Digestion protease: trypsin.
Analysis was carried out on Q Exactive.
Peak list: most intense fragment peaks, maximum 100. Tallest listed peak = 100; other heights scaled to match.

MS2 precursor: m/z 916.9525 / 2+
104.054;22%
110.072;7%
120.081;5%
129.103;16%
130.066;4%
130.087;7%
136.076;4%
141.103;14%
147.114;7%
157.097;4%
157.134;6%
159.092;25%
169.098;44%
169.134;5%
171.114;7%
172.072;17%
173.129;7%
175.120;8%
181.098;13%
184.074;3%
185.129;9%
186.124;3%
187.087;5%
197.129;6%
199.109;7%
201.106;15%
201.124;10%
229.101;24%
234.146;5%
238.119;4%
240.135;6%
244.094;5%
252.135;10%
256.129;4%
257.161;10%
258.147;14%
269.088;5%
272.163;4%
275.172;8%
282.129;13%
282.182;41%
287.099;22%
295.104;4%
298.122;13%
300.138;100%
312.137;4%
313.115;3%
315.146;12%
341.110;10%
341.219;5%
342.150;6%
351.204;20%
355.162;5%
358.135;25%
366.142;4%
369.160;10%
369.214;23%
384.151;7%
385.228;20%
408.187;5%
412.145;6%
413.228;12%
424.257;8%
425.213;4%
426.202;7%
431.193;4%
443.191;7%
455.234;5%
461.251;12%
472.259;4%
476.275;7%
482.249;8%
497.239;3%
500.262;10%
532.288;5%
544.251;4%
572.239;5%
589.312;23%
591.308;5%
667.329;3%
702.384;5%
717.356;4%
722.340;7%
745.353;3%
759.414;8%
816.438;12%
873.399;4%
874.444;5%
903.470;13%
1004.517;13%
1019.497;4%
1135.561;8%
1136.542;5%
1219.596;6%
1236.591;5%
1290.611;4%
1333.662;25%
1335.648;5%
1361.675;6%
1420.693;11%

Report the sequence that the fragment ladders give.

The precursor is at m/z 916.9525, its charge is 2+, and its neutral mass is 1831.890 Da.

Series: y; read from: C-terminus; start: water plus a proton (19.018):
y1 147.114: +128.096 = K
y2 275.172: +128.058 = Q
y3 461.251: +186.079 = W
y4 532.288: +71.037 = A
y5 589.312: +57.024 = G
y7 759.414: +170.102 = tentatively A + V, or G + L/I, order unknown
y8 816.438: +57.024 = G
y9 903.470: +87.032 = S
y10 1004.517: +101.047 = T
y11 1135.561: +131.044 = M
y13 1333.662: +198.101 = tentatively P + T, order unknown
y14 1420.693: +87.031 = S
From the final y ion to the full peptide (MH+): 412.20 = an open gap

b ladder (N-terminus first), start = proton (1.007):
b2 229.101: +228.094 = tentatively D + L/I, or E + V, or M + P, or N + N, order unknown
b3 300.138: +71.037 = A
b4 413.228: +113.090 = L/I

The steps fix (228.094 Da)ALS(198.101 Da)MTSG(170.102 Da)GAWQK, where a mass stands for residues that they leave open. Leu and Ile weigh the same, so both are written L.

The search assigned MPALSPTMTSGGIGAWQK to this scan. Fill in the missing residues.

228.094 = MP (calculated 228.093)
198.101 = PT (calculated 198.100)
170.102 = GI (calculated 170.106)
Total: 1831.896 Da calculated, 1831.890 Da from the precursor.

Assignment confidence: 99%
Peaks accounted for: 104.05 = immonium M | 129.10 = y1-H2O | 130.09 = y1-NH3 | 141.10 = internal PA-CO | 147.11 = y1 | 157.13 = internal AL-CO | 159.09 = immonium W | 169.10 = internal PA | 171.11 = internal GI | 173.13 = internal LS-CO | 181.10 = internal PT-H2O | 185.13 = internal AL | 199.11 = internal PT | 201.11 = a2 | 201.12 = internal LS | 229.10 = b2 | 257.16 = y2-H2O | 258.15 = y2-NH3 | 272.16 = internal ALS | 275.17 = y2 | 282.13 = b3-H2O | 282.18 = internal PAL | 300.14 = b3 | 315.15 = internal WQ | 369.21 = internal PALS | 385.23 = a4 | 413.23 = b4 | 461.25 = y3 | 482.25 = b5-H2O | 532.29 = y4 | 589.31 = y5 | 667.33 = y13^2 | 759.41 = y7 | 816.44 = y8 | 903.47 = y9 | 1004.52 = y10 | 1135.56 = y11 | 1333.66 = y13 | 1420.69 = y14